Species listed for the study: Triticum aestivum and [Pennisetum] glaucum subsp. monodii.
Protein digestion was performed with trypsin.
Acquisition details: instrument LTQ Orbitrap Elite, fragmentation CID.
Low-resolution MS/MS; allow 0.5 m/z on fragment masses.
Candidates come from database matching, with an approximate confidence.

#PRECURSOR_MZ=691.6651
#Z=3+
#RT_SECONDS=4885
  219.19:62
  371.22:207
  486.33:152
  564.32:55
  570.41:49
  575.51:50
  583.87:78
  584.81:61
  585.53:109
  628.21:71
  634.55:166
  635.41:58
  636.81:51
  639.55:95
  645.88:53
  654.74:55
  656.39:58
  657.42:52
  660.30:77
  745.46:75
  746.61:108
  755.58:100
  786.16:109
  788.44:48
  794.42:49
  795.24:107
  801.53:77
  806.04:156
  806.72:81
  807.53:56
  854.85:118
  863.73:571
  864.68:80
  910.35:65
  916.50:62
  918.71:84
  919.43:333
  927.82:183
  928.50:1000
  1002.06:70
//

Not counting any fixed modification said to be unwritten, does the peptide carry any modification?
No.

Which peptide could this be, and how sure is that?
AFEDTEITHIDDTVDPVR
Estimated probability: 99%

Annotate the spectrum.
219.19: b2 | 371.22: y3 | 486.33: y4 | 564.32: b5 | 583.87: y10++ | 585.53: y5 | 634.55: y11++ | 636.81: b11++ | 746.61: y13-H2O++ | 755.58: y13++ | 788.44: b7-H2O | 794.42: b14++ | 801.53: y7 | 806.04: y14++ | 854.85: y15-H2O++ or y15-NH3++ | 863.73: y15++ | 916.50: y8 | 919.43: y16-H2O++ or y16-NH3++ | 927.82: y16++